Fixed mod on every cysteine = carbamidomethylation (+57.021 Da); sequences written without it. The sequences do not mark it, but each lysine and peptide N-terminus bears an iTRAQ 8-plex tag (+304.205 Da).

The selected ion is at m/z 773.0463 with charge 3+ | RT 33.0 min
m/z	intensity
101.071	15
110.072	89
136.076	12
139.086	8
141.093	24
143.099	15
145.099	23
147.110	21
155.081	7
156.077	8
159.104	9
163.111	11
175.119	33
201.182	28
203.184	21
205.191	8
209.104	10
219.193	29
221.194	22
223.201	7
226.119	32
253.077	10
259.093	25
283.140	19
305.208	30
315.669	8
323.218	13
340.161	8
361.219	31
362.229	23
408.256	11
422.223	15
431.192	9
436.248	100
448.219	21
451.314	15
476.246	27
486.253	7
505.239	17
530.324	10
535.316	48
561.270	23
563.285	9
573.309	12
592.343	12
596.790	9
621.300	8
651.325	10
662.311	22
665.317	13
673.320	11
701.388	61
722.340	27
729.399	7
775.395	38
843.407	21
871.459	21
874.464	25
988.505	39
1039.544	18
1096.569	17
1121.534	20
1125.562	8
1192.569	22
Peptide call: MHGVNYDAHNVLADDSVR (0.99)
Modifications: only the fixed ones
Elemental formula: C91[13C]7H153N30[15N]O32S
Theoretical neutral mass: 2316.1224 Da
Backbone bonds with an ion: 14 of 17
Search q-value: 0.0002
Protein: Glutaredoxin (C7M84_006090, A0A423TFV3)
Protein positions: 16-33
Taxon: Penaeus vannamei
Assigned peaks: 436.248 = b1+, 110.072 = immonium H, 988.505 = y9+, 775.395 = y7+, 175.119 = y1+, 361.219 = y3+, 722.340 = b10++, 476.246 = y4+, 874.464 = y8+, 561.270 = b7++, 1192.569 = b8+, 662.311 = y6+, 1121.534 = b7+, 422.223 = b5++, 665.317 = b9++, 573.309 = b2+, 136.076 = immonium Y, 408.256 = a1+, 209.104 = int(AH), 596.790 = b8++, 563.285 = y10++, 315.669 = b3++, 1125.562 = y10+, 729.399 = b4+

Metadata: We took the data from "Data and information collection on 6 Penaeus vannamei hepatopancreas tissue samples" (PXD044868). The analysed material came from Penaeus vannamei. Sample details: material: hepatopancreas; treatment: white spot syndrome virus infection; time: 12 h post infection. The proteins underwent trypsin digestion. The data come from Q Exactive HF.